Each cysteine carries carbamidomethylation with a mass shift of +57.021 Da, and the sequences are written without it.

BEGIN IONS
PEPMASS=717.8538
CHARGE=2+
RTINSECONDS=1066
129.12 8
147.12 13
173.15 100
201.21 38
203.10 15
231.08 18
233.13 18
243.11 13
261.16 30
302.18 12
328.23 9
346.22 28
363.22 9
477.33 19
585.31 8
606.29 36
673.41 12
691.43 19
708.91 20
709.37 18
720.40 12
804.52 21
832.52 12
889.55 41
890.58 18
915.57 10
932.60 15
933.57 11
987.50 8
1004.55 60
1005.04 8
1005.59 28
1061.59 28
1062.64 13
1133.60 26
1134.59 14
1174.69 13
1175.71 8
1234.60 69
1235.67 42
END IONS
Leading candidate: SITEDGLIENSEK
Est. probability: 99%
Modifications: none
Calculated monoisotopic mass: 1433.6886 Da
Mass error: +3.1 ppm
Explained intensity: 64%
Bond coverage: 9 of 12
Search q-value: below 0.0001
Taxon: Nitrosopumilus maritimus
Residues whose order the peaks leave open: S1-I2, S11-E12
Peak labels: {"129.12": "y1-H2O", "147.12": "y1", "173.15": "a2", "201.21": "b2", "302.18": "b3", "346.22": "y3-NH3", "363.22": "y3", "477.33": "y4", "585.31": "b6-H2O", "606.29": "y5", "708.91": "p-H2O 2+", "832.52": "y7", "889.55": "y8", "890.58": "y8 isotope", "987.50": "y9-NH3", "1004.55": "y9", "1133.60": "y10", "1134.59": "y10 isotope", "1234.60": "y11", "1235.67": "y11 isotope"}

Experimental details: Sampled organism(s): Nitrosopumilus maritimus SCM1. Cleaved with trypsin. Instrument | Orbitrap Fusion. MS2 resolution: low (0.5 m/z tolerance).